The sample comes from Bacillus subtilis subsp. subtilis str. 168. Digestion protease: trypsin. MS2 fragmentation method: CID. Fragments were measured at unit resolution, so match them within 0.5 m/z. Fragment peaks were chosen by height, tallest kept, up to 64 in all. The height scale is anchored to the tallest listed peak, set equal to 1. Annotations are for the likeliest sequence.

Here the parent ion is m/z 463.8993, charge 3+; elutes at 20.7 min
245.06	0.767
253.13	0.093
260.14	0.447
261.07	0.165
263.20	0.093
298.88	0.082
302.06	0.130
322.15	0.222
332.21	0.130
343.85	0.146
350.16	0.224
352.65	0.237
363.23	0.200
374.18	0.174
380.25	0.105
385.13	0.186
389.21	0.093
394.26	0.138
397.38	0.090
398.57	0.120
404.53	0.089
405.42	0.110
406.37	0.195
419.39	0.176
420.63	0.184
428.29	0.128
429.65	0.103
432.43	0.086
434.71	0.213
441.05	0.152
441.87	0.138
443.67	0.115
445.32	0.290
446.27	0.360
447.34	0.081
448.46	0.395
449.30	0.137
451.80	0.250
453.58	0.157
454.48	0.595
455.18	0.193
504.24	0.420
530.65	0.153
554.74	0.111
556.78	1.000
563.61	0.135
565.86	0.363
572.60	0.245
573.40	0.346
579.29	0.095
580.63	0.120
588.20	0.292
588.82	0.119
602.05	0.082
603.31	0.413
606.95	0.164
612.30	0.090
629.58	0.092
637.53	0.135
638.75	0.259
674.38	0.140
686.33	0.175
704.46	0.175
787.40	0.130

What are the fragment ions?
y2+	260.14
b6++ or y6-H2O++	343.85
y6++	352.65
b7++	394.26
b8++	443.67
y4+	504.24
b10-H2O++	556.78
b10++	565.86
y5+	603.31
y11++	638.75
b6+	686.33
y6+	704.46
b7+	787.40

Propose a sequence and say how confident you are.
IDRDDATVEDIK, probability 0.99

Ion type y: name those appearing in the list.
y2, y4, y5, y6 and y11.